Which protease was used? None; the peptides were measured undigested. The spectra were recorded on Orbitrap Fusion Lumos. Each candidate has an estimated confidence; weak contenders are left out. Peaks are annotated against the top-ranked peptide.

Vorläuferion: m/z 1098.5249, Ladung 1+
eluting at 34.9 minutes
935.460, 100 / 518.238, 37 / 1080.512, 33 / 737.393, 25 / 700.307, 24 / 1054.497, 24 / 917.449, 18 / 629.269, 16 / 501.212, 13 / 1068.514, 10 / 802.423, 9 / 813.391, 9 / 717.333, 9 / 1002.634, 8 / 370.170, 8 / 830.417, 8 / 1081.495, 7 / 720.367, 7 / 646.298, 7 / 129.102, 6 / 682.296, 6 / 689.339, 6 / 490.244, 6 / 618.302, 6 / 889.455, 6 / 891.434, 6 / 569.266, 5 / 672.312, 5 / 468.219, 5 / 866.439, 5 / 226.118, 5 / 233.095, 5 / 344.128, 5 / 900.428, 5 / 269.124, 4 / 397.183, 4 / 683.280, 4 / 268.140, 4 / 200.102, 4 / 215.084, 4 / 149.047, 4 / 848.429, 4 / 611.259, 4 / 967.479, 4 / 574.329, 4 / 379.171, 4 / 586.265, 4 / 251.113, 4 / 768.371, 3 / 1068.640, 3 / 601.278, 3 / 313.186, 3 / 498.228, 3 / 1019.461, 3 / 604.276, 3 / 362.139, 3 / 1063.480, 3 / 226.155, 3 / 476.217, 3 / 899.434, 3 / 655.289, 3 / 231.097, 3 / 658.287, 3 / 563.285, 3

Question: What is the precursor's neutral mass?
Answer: The expression (m/z − 1.00728) × 1 evaluates to 1097.518 Da.

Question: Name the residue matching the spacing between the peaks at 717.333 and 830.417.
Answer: Here the gap is 113.084, a match for leucine or isoleucine (L/I) with its residue mass of 113.084.

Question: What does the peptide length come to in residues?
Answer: The peptide is 9 residues long.

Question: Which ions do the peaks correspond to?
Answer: 737.39 is y6, 866.44 is y7 +E, 967.48 is y8 +T, 233.10 is b2 +MT, 362.14 is b3 +E, 518.24 is b4 +R, 646.30 is b5 +Q, 717.33 is b6 +A, 830.42 is b7 +L, 917.45 is b8 +S, 563.29 is y5-H2O, 720.37 is y6-NH3, 848.43 is y7-H2O, 501.21 is b4-NH3, 629.27 is b5-NH3, 700.31 is b6-NH3, 813.39 is b7-NH3, 899.43 is b8-H2O, 900.43 is b8-NH3, 490.24 is a4, 618.30 is a5, 689.34 is a6, 802.42 is a7, 889.46 is a8, 1080.51 is precursor-H2O, 1081.50 is precursor-NH3, 200.10 is internal-QA, 231.10 is internal-TE, 313.19 is internal-QAL

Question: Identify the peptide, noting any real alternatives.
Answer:
#1 MTERQALSY	99%

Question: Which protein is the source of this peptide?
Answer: Serine/threonine-protein kinase SIK3 (SIK3, Q9Y2K2), residues 1039 to 1047.

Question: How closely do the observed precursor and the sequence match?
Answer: The error is +0.1 ppm, given a calculated m/z of 1098.5248.

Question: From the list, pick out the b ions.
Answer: b2, b3, b4, b5, b6, b7 and b8.

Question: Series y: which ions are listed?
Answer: y6, y7 and y8.